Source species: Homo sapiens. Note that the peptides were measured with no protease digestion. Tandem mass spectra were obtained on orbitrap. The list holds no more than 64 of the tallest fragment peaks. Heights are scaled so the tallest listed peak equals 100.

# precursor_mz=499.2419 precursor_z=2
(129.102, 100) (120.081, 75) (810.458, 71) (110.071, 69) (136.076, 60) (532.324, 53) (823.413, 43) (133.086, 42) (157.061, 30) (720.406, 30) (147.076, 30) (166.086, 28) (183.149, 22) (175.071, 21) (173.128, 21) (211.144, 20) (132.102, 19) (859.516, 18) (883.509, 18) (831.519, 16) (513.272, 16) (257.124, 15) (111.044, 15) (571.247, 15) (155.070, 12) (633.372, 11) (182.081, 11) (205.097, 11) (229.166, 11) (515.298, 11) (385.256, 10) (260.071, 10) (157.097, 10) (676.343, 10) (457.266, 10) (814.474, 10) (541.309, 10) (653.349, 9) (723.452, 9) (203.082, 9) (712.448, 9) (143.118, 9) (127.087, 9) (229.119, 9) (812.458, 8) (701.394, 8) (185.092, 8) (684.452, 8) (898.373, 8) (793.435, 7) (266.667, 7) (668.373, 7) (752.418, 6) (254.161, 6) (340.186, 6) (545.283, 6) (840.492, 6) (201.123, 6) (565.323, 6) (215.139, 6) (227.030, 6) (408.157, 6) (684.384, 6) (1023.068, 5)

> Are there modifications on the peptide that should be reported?
No reportable modification.

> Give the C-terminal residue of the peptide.
Phenylalanine (F)

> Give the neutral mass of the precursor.
In daltons, 996.469, from (m/z − 1.00728) × 2.

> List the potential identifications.
SSCSTPLRF, 99%

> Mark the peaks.
Imm-F = 120.081 | a2 = 147.076 | b2-H2O = 157.061 | y1 = 166.086 | b2 = 175.071 | b3-H2O = 260.071 | y4(2+) = 266.667 | y4-NH3 = 515.298 | y4 = 532.324 | y5 = 633.372 | y6 = 720.406 | y7 = 823.413

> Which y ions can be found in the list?
y1, y4, y5, y6 and y7.